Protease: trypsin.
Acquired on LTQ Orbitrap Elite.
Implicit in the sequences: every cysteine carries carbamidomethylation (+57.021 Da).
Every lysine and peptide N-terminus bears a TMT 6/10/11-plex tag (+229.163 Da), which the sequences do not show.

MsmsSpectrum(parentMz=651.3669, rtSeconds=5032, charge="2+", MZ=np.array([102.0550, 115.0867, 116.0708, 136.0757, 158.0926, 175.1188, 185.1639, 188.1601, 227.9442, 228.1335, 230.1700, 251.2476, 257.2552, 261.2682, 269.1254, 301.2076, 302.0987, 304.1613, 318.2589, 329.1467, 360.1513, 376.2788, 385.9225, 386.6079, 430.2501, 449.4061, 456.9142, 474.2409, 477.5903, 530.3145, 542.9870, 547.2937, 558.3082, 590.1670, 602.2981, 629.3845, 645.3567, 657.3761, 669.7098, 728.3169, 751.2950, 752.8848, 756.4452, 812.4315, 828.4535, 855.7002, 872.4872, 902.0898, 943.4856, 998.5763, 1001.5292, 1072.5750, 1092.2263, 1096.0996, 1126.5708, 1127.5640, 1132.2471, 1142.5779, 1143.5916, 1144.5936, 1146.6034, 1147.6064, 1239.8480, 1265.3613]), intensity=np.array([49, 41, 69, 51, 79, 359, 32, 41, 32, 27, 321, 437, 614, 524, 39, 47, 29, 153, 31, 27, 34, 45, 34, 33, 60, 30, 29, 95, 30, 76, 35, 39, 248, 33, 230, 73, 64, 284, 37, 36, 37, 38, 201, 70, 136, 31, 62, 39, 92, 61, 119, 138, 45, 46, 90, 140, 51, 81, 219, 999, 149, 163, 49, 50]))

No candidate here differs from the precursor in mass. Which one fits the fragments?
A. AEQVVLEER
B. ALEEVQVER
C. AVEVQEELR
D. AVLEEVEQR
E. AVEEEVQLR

A, AEQVVLEER.

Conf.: 99%
Assignments:
mz,ion
175.1188,y1
230.1700,tag ion
657.3761,b4
558.3082,b3
756.4452,b5
304.1613,y2
1001.5292,y8
158.0926,y1-NH3
530.3145,a3
629.3845,a4
645.3567,y5
872.4872,y7
998.5763,b7
430.2501,b2
102.0550,Imm-E
301.2076,b1